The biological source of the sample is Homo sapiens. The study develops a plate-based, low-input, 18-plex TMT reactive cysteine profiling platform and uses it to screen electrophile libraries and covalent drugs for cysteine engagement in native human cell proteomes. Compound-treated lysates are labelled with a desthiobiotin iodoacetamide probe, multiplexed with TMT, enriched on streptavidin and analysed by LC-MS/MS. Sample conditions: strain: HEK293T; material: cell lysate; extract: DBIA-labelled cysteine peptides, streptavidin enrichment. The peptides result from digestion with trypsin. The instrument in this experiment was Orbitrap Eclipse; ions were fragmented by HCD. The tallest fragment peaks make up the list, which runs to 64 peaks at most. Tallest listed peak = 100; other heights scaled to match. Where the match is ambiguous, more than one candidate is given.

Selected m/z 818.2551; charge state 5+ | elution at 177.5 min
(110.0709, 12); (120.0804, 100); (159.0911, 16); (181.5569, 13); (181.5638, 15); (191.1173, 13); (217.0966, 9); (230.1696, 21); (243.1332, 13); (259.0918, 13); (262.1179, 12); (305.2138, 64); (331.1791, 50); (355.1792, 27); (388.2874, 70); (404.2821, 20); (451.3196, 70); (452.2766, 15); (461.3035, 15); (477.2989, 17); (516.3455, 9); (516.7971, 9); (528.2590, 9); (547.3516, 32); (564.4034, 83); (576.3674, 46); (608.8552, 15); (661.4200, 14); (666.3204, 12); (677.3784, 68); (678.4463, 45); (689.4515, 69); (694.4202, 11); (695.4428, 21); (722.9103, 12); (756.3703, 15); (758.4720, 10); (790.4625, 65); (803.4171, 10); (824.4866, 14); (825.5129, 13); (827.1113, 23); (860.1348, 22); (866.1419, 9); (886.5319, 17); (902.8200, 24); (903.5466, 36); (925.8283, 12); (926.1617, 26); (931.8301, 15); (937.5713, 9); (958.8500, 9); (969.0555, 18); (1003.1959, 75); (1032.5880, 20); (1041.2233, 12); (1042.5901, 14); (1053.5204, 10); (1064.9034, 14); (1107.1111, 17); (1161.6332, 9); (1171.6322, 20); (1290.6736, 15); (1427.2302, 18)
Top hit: [TMTpro]-VGTDLLEEEITK[TMTpro]FEEHVQSVDIAAFNK[TMTpro]I
Assignment confidence: 0.99
Mods: a TMTpro tag on the N-terminus, a TMTpro tag on K12 and a TMTpro tag on K27; Elemental formula: C166[13C]21H299N37[15N]6O57; Theoretical neutral mass: 4086.2347 Da; Precursor mass error: +1.1 ppm; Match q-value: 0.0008; Species: Homo sapiens; Neutral mass: 4086.239 Da
Ions assigned:
m/z 110.07: imm(H)
m/z 120.08: imm(F)
m/z 243.13: int LE
m/z 259.09: int EE
m/z 262.12: int FN
m/z 305.21: whole tag
m/z 404.28: b_1
m/z 461.30: b_2
m/z 547.35: int NK[TMTpro]
m/z 564.40: y_2
m/z 661.42: y_3-NH3
m/z 677.38: b_4
m/z 678.45: y_3
m/z 694.42: int FNK[TMTpro]
m/z 790.46: b_5
m/z 825.51: y_4
m/z 827.11: b_16^3
m/z 860.13: b_17^3
m/z 902.82: b_18^3
m/z 903.55: b_6
m/z 931.83: b_19^3
m/z 969.06: b_12^2
m/z 1003.20: b_21^3
m/z 1032.59: b_7
m/z 1042.59: b_13^2
m/z 1107.11: b_14^2
m/z 1161.63: b_8
m/z 1171.63: b_15^2
m/z 1290.67: b_9